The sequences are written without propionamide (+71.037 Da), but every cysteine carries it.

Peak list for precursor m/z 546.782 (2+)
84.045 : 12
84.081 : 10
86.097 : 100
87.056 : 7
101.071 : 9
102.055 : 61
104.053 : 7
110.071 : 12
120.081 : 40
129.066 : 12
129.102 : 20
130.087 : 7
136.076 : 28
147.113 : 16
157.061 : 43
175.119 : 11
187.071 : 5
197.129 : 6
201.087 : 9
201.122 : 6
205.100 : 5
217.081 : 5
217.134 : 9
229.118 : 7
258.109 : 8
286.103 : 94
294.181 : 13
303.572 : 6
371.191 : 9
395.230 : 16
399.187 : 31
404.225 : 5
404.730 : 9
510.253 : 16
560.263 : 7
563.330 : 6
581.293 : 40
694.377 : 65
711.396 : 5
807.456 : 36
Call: (fo)-GAEILADTFK (0.85); another sequence or form (0.15)
PTMs: formylation on the N-terminus; Chemical formula: C49H77N11O17; Theoretical neutral mass: 1091.5499 Da; Intensity explained: 82%; Observed mass: 1091.549 Da; Order not fixed by the main ion series: G1-A2
Fragment assignments:
84.045,imm E-H2O
84.081,imm K-NH3
86.097,imm L/I
102.055,imm E
120.081,imm F
129.066,a2
129.102,y1-H2O
130.087,y1-NH3
147.113,y1
157.061,b2
187.071,AD internal
201.087,AE internal
217.081,DT internal
258.109,a3
286.103,b3
294.181,y2
371.191,a4
395.230,y3
399.187,b4
510.253,y4
581.293,y5
694.377,y6
807.456,y7

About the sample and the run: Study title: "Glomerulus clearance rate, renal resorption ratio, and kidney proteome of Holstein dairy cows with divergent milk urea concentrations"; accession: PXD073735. The sample analysed here came from Bos taurus. Sample details: strain: German Holstein; material: kidney cortex and medulla; medium: total mixed ration, 15% crude protein. Protein cleavage by trypsin. Instrument: Q Exactive HF.